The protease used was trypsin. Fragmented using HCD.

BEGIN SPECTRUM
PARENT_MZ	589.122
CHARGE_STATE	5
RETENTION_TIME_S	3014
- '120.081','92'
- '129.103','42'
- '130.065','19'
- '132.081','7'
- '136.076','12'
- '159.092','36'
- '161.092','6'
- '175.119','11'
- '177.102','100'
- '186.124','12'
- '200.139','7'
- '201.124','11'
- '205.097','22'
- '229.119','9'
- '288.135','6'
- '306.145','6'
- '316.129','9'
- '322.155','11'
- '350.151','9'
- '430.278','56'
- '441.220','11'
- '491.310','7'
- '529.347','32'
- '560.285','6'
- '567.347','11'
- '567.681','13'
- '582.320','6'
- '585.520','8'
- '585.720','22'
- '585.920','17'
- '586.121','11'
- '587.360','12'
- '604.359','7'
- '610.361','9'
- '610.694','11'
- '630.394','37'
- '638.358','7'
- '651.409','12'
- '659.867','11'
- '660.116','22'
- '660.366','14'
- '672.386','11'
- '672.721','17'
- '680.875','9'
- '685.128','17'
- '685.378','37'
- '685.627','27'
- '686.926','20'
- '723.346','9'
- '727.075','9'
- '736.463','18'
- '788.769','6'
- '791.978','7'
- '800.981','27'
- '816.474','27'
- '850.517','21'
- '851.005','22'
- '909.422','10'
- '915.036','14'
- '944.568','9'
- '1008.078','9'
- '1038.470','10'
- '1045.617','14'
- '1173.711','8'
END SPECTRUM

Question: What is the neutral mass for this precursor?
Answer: Multiplying (m/z − 1.00728) by 5 gives a neutral mass of 2940.574 Da.

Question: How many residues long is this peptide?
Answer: A total of 25 residues.

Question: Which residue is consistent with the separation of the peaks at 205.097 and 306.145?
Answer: Peak-to-peak difference 101.048; matches threonine (T), residue mass 101.048.

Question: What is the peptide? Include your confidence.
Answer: GFTSGKWYWEVEVAKKTKWTVGVVR, probability 99%

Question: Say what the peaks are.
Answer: 175.12 is y(1); 430.28 is y(4); 529.35 is y(5); 630.39 is y(6); 816.47 is y(7); 944.57 is y(8); 1045.62 is y(9); 1173.71 is y(10); 587.36 is y(10)²⁺; 651.41 is y(11)²⁺; 686.93 is y(12)²⁺; 736.46 is y(13)²⁺; 491.31 is y(13)³⁺; 800.98 is y(14)²⁺; 850.52 is y(15)²⁺; 567.35 is y(15)³⁺; 915.04 is y(16)²⁺; 610.36 is y(16)³⁺; 1008.08 is y(17)²⁺; 672.39 is y(17)³⁺; 788.77 is y(19)³⁺; 205.10 is b(2); 306.15 is b(3); 791.98 is y(14)-H2O²⁺; 288.14 is b(3)-H2O; 560.29 is b(6)-H2O; 909.42 is b(8)-H2O; 177.10 is a(2); 585.52 is parent-H2O⁵⁺; 585.72 is parent-NH3⁵⁺; 186.12 is int(GK); 200.14 is int(AK); 201.12 is int(TV); 229.12 is int(EV); 316.13 is int(WE); 322.16 is int(WY-CO); 350.15 is int(WY); 120.08 is immonium F; 136.08 is immonium Y; 159.09 is immonium W; 567.68 is y(15)³⁺ iso1; 585.92 is parent-NH3⁵⁺ iso1; 586.12 is parent-NH3⁵⁺ iso2; 610.69 is y(16)³⁺ iso1; 672.72 is y(17)³⁺ iso1

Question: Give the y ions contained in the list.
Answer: y1, y4, y5, y6, y7, y8, y9, y10, y11, y12, y13, y14, y15, y16, y17 and y19.

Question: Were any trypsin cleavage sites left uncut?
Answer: n = 4; after K6, K15, K16 and K18.

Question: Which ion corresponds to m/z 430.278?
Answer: The ion observed at m/z 430.278 is y(4). It represents the last 4 residues (GVVR), charge 1+.